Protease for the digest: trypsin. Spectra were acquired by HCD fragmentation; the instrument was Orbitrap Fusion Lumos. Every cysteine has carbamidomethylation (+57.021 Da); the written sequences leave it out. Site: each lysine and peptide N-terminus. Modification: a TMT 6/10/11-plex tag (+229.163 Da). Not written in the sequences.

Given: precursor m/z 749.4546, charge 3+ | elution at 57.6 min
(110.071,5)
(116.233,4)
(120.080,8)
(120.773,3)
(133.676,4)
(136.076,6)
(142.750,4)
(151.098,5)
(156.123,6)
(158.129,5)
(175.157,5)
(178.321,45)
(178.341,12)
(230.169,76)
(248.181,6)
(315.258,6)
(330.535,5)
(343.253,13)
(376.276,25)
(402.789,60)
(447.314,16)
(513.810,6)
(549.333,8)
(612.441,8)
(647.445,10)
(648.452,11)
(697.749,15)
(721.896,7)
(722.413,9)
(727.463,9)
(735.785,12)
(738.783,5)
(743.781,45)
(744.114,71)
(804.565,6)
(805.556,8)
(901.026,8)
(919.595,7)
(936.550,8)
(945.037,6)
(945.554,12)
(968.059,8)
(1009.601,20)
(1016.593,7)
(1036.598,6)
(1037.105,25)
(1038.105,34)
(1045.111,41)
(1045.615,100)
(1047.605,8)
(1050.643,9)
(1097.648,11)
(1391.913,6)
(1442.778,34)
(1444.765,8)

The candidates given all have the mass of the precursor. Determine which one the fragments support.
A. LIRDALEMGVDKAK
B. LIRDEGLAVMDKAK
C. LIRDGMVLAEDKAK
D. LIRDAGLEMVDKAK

B fits best.

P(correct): 99%
Fragment assignments:
m/z 230.17: intact tag
m/z 315.26: a1
m/z 343.25: b1
m/z 376.28: y1
m/z 402.79: y3^2
m/z 447.31: y2
m/z 513.81: b7^2
m/z 549.33: b8^2
m/z 612.44: b3
m/z 721.90: b11^2
m/z 727.46: b4
m/z 743.78: precursor-NH3^3
m/z 744.11: precursor-NH3^3 13C
m/z 804.57: y3
m/z 919.60: y4
m/z 1050.64: y5
m/z 1097.65: b8
m/z 1442.78: b11